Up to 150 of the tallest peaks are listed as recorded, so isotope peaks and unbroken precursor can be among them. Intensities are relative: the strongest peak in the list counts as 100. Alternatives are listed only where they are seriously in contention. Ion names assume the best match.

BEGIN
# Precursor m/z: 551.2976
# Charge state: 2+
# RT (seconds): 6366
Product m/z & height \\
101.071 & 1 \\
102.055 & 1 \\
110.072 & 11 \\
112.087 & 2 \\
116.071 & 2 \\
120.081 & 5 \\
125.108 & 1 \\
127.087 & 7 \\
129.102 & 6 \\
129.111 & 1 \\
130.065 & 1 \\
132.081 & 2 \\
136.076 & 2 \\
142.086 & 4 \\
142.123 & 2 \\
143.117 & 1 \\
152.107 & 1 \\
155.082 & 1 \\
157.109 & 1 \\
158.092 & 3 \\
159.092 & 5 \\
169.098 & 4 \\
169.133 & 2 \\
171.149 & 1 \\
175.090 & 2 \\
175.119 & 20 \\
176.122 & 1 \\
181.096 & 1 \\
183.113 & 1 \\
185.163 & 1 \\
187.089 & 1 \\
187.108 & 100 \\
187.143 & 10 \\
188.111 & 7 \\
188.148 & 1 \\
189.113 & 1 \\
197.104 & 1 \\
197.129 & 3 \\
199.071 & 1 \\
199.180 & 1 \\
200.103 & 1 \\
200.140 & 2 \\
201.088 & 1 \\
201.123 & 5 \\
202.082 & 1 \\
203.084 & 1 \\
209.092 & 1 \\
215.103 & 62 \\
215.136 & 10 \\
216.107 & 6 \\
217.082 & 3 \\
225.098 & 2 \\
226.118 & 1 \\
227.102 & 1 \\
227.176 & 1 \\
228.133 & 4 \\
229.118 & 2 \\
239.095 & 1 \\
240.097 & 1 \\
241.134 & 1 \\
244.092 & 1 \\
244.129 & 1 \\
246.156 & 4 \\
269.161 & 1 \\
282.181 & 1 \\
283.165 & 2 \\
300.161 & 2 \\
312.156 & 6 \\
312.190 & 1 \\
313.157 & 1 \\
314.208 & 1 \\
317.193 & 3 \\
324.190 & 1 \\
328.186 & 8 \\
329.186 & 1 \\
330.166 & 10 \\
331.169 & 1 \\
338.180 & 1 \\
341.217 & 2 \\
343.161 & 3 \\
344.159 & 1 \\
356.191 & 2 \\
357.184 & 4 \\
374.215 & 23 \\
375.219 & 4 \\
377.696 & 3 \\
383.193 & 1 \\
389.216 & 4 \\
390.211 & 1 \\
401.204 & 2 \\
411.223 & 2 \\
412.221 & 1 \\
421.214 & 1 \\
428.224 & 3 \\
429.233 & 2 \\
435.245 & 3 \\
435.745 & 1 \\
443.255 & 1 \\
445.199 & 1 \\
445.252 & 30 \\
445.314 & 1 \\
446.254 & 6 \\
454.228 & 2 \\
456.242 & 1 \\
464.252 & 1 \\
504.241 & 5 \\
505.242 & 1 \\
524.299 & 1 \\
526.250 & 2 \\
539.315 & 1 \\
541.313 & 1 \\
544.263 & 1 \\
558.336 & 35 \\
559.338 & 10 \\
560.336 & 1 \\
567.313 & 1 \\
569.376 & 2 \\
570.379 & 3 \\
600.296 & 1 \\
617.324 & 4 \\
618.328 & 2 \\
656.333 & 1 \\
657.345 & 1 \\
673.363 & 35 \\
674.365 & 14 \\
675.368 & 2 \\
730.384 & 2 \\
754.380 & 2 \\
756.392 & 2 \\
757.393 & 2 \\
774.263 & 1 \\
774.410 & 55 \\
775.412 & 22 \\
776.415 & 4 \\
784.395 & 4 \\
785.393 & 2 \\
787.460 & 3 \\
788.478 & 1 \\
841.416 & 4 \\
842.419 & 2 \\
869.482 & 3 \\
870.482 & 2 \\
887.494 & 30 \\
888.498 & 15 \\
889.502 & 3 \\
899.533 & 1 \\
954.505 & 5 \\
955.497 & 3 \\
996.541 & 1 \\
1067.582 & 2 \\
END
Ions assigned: {"175.119": "y1", "246.156": "y2", "317.193": "y3", "374.215": "y4", "445.252": "y5", "558.336": "y6", "673.363": "y7", "774.410": "y8", "887.494": "y9", "215.103": "b2", "328.186": "b3", "429.233": "b4", "544.263": "b5", "657.345": "b6", "157.109": "y1-18", "158.092": "y1-17", "357.184": "y4-17", "428.224": "y5-17", "541.313": "y6-17", "656.333": "y7-17", "756.392": "y8-18", "869.482": "y9-18", "435.245": "y9-18^2", "411.223": "b4-18", "526.250": "b5-18", "187.108": "a2", "199.071": "int(TD-18)", "200.103": "int(AGA)", "201.123": "int(DL-28)", "217.082": "int(TD)", "229.118": "int(DL)", "312.156": "int(LTD-18)", "314.208": "int(VLT)", "330.166": "int(LTD)", "401.204": "int(TDLA)", "112.087": "Imm-R-17", "176.122": "y1 isotope", "188.111": "a2 isotope", "189.113": "a2 2nd isotope", "216.107": "b2 isotope", "313.157": "int(LTD-18) isotope", "329.186": "b3 isotope", "331.169": "int(LTD) isotope", "375.219": "y4 isotope", "435.745": "y9-18^2 isotope", "446.254": "y5 isotope", "559.338": "y6 isotope", "560.336": "y6 2nd isotope", "674.365": "y7 isotope", "675.368": "y7 2nd isotope", "757.393": "y8-18 isotope", "775.412": "y8 isotope", "776.415": "y8 2nd isotope", "870.482": "y9-18 isotope", "888.498": "y9 isotope", "889.502": "y9 2nd isotope"}
Leading candidate: DVLTDLAGAAR
Reliability: high
Modifications: none | Molecular formula: C46H80N14O17 | Precursor error: -1.8 ppm | Share of listed intensity explained: 74% | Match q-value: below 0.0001 | Organism: Chlamydomonas reinhardtii

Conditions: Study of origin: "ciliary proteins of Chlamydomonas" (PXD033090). In terms of species, the sample is from Chlamydomonas reinhardtii. The sample: strain: 21gr (CC-1690, mt+); genotype: wild type; material: cilia. Proteins were subjected to digestion with trypsin. Precursors were fragmented using HCD; instrument: Q Exactive HF.